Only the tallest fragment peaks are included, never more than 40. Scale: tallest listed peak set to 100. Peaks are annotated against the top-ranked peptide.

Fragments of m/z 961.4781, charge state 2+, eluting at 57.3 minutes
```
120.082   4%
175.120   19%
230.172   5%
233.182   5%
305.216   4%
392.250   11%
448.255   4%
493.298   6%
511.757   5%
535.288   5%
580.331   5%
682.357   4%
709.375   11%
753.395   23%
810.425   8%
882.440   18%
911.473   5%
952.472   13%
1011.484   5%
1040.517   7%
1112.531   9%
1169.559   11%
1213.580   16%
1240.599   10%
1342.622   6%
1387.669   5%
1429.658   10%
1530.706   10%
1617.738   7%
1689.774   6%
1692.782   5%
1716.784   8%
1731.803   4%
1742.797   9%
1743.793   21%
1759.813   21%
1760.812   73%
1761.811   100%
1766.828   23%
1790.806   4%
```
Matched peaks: y7 at 753.395; y1 at 175.120; y8 at 882.440; y11 at 1213.580; parent-H2O(2+) at 952.472; b1 at 392.250; b8 at 1169.559; b4 at 709.375; y14 at 1530.706; y13 at 1429.658; b9 at 1240.599; y10 at 1112.531; b5 at 810.425; b7 at 1040.517; y12 at 1342.622; b2 at 493.298; b6 at 911.473; b3 at 580.331; b10 at 1387.669; y5 at 535.288; y9 at 1011.484; y6 at 682.357; y4 at 448.255; immonium F at 120.082; cleaved tag at 305.216
Proposed peptides:
- (tmtpro)-STSETTEEAFSSSVR: 99%
PTMs: a TMTpro tag on the N-terminus
Chemical formula: C73[13C]7H129N19[15N]2O33
Calculated mass: 1920.9237 Da
Bond coverage: 12 of 14
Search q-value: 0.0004
Protein: MICOS complex subunit Mic60 (Immt, Q8CAQ8)
Species: Mus musculus
Observed mass: 1920.942 Da
Stretches of unproven order: S12-V14

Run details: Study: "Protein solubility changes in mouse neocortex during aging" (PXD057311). Biological source: Mus musculus. The sample: run type: fraction series; material: neocortex; fraction: basic pH fraction 30. Proteins were subjected to digestion with trypsin. Peptides were fragmented with HCD and the spectra were recorded on Orbitrap Exploris 480.